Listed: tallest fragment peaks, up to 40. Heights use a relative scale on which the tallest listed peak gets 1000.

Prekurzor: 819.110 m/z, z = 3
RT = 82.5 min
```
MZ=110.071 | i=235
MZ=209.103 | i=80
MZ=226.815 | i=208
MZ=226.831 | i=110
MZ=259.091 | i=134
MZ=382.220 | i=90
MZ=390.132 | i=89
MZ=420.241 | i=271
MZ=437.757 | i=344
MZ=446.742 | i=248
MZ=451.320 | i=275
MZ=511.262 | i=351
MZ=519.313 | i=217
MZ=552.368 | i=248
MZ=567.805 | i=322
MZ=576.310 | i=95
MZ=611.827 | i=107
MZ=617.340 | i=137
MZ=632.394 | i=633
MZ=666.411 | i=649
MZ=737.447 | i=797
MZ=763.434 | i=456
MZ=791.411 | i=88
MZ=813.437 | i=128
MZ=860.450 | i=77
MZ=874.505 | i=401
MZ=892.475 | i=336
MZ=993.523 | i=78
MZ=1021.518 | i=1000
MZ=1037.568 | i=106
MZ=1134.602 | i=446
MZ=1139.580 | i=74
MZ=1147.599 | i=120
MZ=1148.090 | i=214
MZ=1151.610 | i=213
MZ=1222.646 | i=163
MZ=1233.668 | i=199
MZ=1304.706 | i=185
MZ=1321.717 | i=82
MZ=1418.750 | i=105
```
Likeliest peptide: (+304.21)-DVLMEEIVANYHANTK(+304.21) - confident, 99%
Modifications: a TMTpro tag on the N-terminus and a TMTpro tag on K16 | Calculated monoisotopic mass: 2454.3074 Da | Share of listed intensity explained: 80% | Cleavages seen: 15 of 15 | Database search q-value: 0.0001 | Precursor neutral mass: 2454.308 Da | Residues the ladder does not order: none
Fragment matches: 110.07 is imm. H | 209.10 is int(HA) | 259.09 is int(EE) | 390.13 is int(MEE) | 420.24 is b1+ | 437.76 is y5++ | 451.32 is y1+ | 519.31 is b2+ | 552.37 is y2+ | 576.31 is y7++ | 611.83 is y8++ | 632.39 is b3+ | 666.41 is y3+ | 737.45 is y4+ | 763.43 is b4+ | 813.44 is precursor-NH3+++ | 874.51 is y5+ | 892.48 is b5+ | 993.52 is a6+ | 1021.52 is b6+ | 1037.57 is y6+ | 1134.60 is b7+ | 1151.61 is y7+ | 1222.65 is y8+ | 1233.67 is b8+ | 1304.71 is b9+ | 1321.72 is y9+ | 1418.75 is b10+

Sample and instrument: The proteins had been digested by trypsin. What were the spectra measured on? Orbitrap Fusion Lumos.